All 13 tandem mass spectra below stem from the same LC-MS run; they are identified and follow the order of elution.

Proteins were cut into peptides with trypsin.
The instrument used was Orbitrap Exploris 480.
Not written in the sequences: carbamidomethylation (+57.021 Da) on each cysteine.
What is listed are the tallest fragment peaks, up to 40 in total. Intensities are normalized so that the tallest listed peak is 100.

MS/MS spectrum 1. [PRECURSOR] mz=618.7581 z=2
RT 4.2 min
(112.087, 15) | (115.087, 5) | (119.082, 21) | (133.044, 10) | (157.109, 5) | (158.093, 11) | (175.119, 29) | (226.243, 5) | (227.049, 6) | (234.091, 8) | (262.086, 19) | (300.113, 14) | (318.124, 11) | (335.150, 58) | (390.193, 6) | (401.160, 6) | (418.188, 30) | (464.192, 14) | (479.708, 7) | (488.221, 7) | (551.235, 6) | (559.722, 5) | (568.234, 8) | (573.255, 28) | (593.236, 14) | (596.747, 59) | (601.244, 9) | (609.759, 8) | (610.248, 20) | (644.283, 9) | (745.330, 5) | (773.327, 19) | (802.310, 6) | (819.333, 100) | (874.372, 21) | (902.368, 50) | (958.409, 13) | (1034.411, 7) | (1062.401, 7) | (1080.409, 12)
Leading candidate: TCRPEEECR (99%)
Molecular formula: C46H77N17O19S2; Bond coverage: 7 of 8; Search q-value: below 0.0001
Peaks accounted for: 112.087 imm R-NH3, 133.044 imm C(cam), 157.109 y1-H2O, 158.093 y1-NH3, 175.119 y1, 234.091 a2, 262.086 b2, 318.124 y2-NH3, 335.150 y2, 390.193 a3, 401.160 b3-NH3, 418.188 b3, 464.192 y3, 479.708 y7-NH3++, 488.221 y7++, 559.722 y8-NH3++, 568.234 y8++, 593.236 y4, 609.759 precursor-H2O++, 610.248 precursor-NH3++, 644.283 b5, 745.330 a6, 773.327 b6, 802.310 y6-NH3, 819.333 y6, 874.372 a7, 902.368 b7, 958.409 y7-NH3, 1034.411 a8, 1062.401 b8

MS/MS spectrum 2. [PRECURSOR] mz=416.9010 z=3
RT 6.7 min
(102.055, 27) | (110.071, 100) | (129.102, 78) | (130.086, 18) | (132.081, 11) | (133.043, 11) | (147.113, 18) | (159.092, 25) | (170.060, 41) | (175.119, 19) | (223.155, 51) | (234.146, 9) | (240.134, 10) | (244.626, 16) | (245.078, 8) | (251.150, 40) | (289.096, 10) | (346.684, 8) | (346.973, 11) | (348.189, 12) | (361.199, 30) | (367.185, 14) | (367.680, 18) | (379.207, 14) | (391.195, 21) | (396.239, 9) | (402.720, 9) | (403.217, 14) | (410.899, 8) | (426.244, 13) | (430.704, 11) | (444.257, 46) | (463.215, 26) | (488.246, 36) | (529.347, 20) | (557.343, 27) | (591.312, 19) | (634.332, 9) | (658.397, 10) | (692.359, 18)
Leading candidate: SRLSITKDNSK (85%); SRISITKDNSK (10%)
Molecular formula: C51H93N17O19; Bond coverage: 7 of 10; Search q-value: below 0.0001
Peaks accounted for (best match): 129.102 y1-H2O, 130.086 y1-NH3, 147.113 y1, 234.146 y2, 346.684 y6++, 348.189 y3, 410.899 precursor-H2O+++, 426.244 b4-H2O, 444.257 b4, 463.215 y4, 529.347 a5, 557.343 b5, 591.312 y5, 658.397 b6, 692.359 y6

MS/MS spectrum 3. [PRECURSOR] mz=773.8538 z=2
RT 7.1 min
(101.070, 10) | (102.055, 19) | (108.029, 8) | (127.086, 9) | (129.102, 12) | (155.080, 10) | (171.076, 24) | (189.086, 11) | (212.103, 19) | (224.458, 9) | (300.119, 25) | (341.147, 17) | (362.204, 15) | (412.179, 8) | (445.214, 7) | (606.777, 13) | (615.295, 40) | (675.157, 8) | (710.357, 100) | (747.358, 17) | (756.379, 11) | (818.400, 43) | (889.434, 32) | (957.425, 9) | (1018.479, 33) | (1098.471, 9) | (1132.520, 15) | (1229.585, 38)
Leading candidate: TSEPNEAAQQEGGTK (99%)
Molecular formula: C61H99N19O28; Bond coverage: 8 of 14; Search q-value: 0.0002
Peaks accounted for: 101.070 imm Q, 102.055 imm E, 129.102 y1-H2O, 171.076 b2-H2O, 189.086 b2, 212.103 internal PN, 300.119 b3-H2O, 341.147 internal EPN, 362.204 y4, 412.179 internal PNEA, 445.214 y9++, 606.777 y12-NH3++, 615.295 y12++, 747.358 y7, 818.400 y8, 889.434 y9, 1018.479 y10, 1132.520 y11, 1229.585 y12

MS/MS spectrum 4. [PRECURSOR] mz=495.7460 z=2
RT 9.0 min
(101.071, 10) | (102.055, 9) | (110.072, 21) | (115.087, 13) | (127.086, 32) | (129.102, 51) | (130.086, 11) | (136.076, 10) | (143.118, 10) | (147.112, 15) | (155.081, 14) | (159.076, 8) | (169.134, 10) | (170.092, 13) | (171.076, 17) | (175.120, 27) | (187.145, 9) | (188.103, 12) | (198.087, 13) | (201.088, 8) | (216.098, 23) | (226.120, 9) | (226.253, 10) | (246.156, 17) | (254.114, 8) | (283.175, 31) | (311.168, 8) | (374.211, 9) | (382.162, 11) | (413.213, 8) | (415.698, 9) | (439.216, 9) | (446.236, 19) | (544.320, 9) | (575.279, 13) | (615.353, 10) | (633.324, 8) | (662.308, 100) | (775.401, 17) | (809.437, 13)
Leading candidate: GGTISEAEAR (99%)
Molecular formula: C39H67N13O17; Bond coverage: 6 of 9; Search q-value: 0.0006
Peaks accounted for: 102.055 imm E, 175.120 y1, 188.103 a3, 198.087 b3-H2O, 216.098 b3, 246.156 y2, 311.168 b4-H2O, 446.236 y4, 575.279 y5, 662.308 y6, 775.401 y7

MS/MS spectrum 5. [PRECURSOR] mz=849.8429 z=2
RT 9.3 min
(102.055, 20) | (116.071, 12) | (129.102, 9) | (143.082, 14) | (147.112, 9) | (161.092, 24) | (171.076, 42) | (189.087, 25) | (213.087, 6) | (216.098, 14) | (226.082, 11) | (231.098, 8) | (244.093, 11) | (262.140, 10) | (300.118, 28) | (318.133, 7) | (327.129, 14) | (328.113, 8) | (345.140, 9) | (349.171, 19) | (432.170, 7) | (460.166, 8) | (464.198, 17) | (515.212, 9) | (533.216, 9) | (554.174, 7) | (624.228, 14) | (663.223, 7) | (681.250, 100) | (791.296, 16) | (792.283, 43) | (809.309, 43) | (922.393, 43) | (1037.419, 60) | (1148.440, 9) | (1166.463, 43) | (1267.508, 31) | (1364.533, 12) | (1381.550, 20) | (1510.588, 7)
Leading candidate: STENTEDIQGCDSDK (99%)
Molecular formula: C64H103N19O33S; Bond coverage: 13 of 14; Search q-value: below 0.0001
Peaks accounted for: 102.055 imm E, 129.102 y1-H2O, 147.112 y1, 161.092 a2, 171.076 b2-H2O, 189.087 b2, 213.087 internal TE-H2O, 216.098 internal NT, 226.082 internal EN-H2O, 231.098 internal TE, 244.093 internal EN, 262.140 y2, 300.118 b3-H2O, 318.133 b3, 327.129 internal TEN-H2O, 345.140 internal TEN, 349.171 y3, 432.170 b4, 460.166 internal NTED, 464.198 y4, 515.212 b5-H2O, 533.216 b5, 624.228 y5, 681.250 y6, 791.296 y7-H2O, 792.283 y7-NH3, 809.309 y7, 922.393 y8, 1037.419 y9, 1148.440 y10-H2O, 1166.463 y10, 1267.508 y11, 1364.533 y12-NH3, 1381.550 y12, 1510.588 y13

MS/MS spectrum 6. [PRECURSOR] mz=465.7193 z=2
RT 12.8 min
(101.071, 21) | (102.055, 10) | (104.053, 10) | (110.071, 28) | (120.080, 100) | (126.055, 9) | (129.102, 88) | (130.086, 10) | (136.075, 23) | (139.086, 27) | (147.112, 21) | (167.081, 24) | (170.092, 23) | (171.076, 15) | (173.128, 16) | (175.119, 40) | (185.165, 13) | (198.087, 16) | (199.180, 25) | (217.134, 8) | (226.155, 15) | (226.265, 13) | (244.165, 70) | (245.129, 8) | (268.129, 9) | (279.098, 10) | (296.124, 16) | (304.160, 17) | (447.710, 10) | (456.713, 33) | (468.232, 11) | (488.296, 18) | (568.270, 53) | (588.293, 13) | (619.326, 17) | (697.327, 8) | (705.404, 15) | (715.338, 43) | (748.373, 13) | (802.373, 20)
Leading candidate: QSFTYER (98%)
Molecular formula: C41H59N11O14; Bond coverage: 5 of 6; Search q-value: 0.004
Peaks accounted for: 101.071 a1, 102.055 imm E, 120.080 imm F, 136.075 imm Y, 175.119 y1, 198.087 b2-H2O, 304.160 y2, 456.713 precursor-H2O++, 568.270 y4, 697.327 y5-H2O, 715.338 y5, 802.373 y6

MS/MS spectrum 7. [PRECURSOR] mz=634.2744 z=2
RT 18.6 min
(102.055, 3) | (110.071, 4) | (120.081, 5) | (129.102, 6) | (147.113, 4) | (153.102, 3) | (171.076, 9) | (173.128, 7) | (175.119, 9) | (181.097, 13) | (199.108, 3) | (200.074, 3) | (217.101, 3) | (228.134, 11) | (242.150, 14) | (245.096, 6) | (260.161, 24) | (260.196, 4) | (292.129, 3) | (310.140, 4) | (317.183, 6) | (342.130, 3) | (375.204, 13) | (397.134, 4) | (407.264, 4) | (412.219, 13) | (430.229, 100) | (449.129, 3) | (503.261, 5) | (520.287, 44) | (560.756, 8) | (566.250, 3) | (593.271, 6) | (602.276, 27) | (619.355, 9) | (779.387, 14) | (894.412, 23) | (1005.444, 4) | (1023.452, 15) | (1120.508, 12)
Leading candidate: M[Oxidation]PEDCVPTFR (99%)
Molecular formula: C53H82N14O18S2; Bond coverage: 7 of 9; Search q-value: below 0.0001
Peaks accounted for: 102.055 imm E, 120.081 imm F, 175.119 y1, 181.097 b2-CH4SO, 217.101 a2, 245.096 b2, 310.140 b3-CH4SO, 342.130 internal PED, 503.261 y4-NH3, 520.287 y4, 560.756 y9++, 602.276 precursor-CH4SO++, 619.355 y5, 779.387 y6, 894.412 y7, 1005.444 y8-H2O, 1023.452 y8, 1120.508 y9

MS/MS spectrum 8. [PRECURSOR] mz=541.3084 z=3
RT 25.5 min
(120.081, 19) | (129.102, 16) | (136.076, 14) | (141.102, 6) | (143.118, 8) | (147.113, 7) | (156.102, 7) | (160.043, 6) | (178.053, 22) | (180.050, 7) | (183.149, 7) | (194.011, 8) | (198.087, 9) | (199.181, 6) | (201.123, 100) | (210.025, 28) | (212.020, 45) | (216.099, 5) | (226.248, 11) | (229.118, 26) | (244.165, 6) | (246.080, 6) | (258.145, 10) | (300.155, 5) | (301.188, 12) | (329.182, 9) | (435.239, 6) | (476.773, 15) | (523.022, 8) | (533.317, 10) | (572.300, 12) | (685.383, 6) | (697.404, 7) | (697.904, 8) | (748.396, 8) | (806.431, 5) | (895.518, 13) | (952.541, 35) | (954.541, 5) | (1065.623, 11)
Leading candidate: DIASGLIGPLIHCKK (99%)
Molecular formula: C72H124N20O20S; Bond coverage: 9 of 14; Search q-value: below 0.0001
Peaks accounted for: 129.102 y1-H2O, 147.113 y1, 198.087 internal ASG-H2O, 201.123 a2, 216.099 internal ASG, 229.118 b2, 258.145 internal SGL, 300.155 b3, 329.182 internal IASG, 435.239 y3, 476.773 y8++, 533.317 y9++, 572.300 y4, 685.383 y5, 697.404 y13++, 697.904 y13++ isotope, 895.518 y7, 952.541 y8, 1065.623 y9

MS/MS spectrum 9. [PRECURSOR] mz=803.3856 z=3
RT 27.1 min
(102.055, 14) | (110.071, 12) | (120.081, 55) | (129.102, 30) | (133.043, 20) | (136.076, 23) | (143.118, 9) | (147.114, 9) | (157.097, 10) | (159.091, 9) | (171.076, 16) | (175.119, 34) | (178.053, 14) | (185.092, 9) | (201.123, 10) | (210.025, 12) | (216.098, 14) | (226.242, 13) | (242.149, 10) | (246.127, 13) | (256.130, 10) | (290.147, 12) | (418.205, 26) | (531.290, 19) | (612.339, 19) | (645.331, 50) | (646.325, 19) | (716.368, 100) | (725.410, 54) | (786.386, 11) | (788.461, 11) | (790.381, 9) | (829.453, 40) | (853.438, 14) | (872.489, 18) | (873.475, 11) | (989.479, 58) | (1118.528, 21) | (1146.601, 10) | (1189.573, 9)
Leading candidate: SPAKDLLFSDDTECLANLQDR (99%)
Molecular formula: C101H162N28O38S; Bond coverage: 15 of 20; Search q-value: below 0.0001
Peaks accounted for: 102.055 imm E, 120.081 imm F, 133.043 imm C(cam), 157.097 a2, 175.119 y1, 185.092 b2, 242.149 internal LQ, 256.130 b3, 290.147 y2, 418.205 y3, 531.290 y4, 612.339 b6, 645.331 y5, 716.368 y6, 725.410 b7, 829.453 y7, 872.489 b8, 989.479 y8, 1118.528 y9, 1189.573 b11

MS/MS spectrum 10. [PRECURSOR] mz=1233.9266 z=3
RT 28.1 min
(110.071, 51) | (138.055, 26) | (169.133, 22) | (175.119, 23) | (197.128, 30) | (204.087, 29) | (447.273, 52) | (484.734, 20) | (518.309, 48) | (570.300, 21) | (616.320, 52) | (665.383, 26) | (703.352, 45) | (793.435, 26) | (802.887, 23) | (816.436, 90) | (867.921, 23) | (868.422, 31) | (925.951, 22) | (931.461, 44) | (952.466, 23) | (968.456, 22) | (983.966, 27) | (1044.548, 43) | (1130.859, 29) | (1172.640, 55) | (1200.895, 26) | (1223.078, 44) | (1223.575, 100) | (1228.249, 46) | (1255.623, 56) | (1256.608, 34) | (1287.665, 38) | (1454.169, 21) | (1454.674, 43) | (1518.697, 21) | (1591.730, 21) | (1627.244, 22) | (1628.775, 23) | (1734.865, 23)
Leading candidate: VPLHAFQANNYPHDFVDCSTVDKLDLSPWASR (99%)
Molecular formula: C166H243N45O50S; Bond coverage: 19 of 31; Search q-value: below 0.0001
Peaks accounted for: 110.071 imm H, 169.133 a2, 175.119 y1, 197.128 b2, 447.273 b4, 518.309 b5, 616.320 y5, 665.383 b6, 703.352 y6, 793.435 b7, 802.887 b14++, 816.436 y7, 867.921 y15++, 868.422 y15++ isotope, 925.951 b16++, 931.461 y8, 1044.548 y9, 1130.859 y29+++, 1172.640 y10, 1200.895 y31+++, 1223.078 y21++, 1223.575 y21++ isotope, 1228.249 precursor-NH3+++, 1255.623 b11, 1287.665 y11, 1454.169 y25++, 1454.674 y25++ isotope, 1591.730 y27++, 1627.244 y28++

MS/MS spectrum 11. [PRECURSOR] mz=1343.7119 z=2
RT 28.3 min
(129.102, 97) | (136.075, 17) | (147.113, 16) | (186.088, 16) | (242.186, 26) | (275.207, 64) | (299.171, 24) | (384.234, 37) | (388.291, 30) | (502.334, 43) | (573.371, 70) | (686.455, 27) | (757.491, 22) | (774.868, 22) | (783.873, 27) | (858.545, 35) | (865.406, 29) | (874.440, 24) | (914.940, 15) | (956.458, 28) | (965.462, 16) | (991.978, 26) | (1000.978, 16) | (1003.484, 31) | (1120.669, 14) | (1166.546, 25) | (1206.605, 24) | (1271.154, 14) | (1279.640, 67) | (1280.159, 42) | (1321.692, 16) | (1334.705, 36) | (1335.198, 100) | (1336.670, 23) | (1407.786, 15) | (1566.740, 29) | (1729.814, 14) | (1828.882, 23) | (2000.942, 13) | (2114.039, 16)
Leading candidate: LGGRPTYEEYLGTEYVTAIANLKK (99%)
Molecular formula: C122H192N30O38; Bond coverage: 15 of 23; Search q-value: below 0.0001
Peaks accounted for: 129.102 y1-H2O, 136.075 imm Y, 147.113 y1, 186.088 internal AN, 242.186 internal LK, 275.207 y2, 299.171 internal IAN, 384.234 b4, 388.291 y3, 502.334 y4, 573.371 y5, 686.455 y6, 757.491 y7, 774.868 b14-H2O++, 783.873 b14++, 858.545 y8, 865.406 b15++, 874.440 b8, 914.940 b16++, 956.458 b17-H2O++, 965.462 b17++, 991.978 b18-H2O++, 1000.978 b18++, 1003.484 b9, 1120.669 y10, 1166.546 b10, 1206.605 b22++, 1279.640 b11, 1334.705 precursor-H2O++, 1335.198 precursor-NH3++, 1407.786 y13, 1566.740 b14, 1729.814 b15, 1828.882 b16, 2000.942 b18, 2114.039 b19

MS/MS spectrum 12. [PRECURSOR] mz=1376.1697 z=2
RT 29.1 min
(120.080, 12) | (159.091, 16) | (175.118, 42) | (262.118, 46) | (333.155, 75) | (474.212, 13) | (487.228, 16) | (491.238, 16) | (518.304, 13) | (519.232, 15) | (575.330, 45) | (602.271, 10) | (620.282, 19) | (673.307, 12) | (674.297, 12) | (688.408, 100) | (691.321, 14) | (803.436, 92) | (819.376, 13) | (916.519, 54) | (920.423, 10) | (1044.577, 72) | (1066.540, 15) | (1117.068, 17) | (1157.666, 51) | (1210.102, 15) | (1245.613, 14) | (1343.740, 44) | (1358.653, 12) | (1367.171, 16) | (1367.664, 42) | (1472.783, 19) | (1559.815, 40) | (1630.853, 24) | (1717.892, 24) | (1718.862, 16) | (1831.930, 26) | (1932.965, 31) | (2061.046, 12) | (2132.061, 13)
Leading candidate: FNAWTAQTNSASEWLQIDLGSQKR (90%)
Molecular formula: C121H183N35O39; Bond coverage: 20 of 23; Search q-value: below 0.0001
Peaks accounted for: 120.080 imm F, 159.091 imm W, 175.118 y1, 262.118 b2, 333.155 b3, 487.228 internal WTAQ, 491.238 a4, 518.304 y4, 519.232 b4, 575.330 y5, 602.271 b5-H2O, 620.282 b5, 673.307 b6-H2O, 674.297 b6-NH3, 688.408 y6, 691.321 b6, 803.436 y7, 819.376 b7, 916.519 y8, 920.423 b8, 1044.577 y9, 1066.540 y19++, 1117.068 y20++, 1157.666 y10, 1210.102 y21++, 1245.613 y22++, 1343.740 y11, 1367.171 precursor-H2O++, 1367.664 precursor-NH3++, 1472.783 y12, 1559.815 y13, 1630.853 y14, 1717.892 y15, 1831.930 y16, 1932.965 y17, 2061.046 y18, 2132.061 y19

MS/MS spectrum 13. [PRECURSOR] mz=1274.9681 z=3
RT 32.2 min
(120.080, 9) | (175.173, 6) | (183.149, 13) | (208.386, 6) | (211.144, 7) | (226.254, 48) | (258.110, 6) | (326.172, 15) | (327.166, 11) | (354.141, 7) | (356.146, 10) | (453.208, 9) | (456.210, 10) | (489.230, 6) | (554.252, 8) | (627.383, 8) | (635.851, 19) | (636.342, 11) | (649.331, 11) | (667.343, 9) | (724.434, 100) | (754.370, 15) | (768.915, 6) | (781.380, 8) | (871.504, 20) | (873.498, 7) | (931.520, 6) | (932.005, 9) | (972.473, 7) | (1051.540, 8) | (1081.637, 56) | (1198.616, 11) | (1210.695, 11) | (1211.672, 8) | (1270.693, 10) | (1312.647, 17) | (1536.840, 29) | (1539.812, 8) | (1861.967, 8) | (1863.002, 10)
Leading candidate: DHTVTLSPSLFNPEEFM[Oxidation]PLDPTQEPIFPPELLR (90%)
Molecular formula: C175H264N40O54S; Bond coverage: 15 of 32; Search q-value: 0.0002
Peaks accounted for: 120.080 imm F, 183.149 internal PL-CO, 211.144 internal PL, 258.110 internal QE, 326.172 internal PLD, 327.166 internal PTQ, 354.141 b3, 356.146 internal PEE, 453.208 b4, 456.210 internal PTQE, 554.252 b5, 627.383 y5, 649.331 b6-H2O, 667.343 b6, 724.434 y6, 754.370 b7, 768.915 y13++, 871.504 y7, 931.520 y16++, 1051.540 b10, 1081.637 y9, 1198.616 b11, 1210.695 y10, 1312.647 b12, 1536.840 y13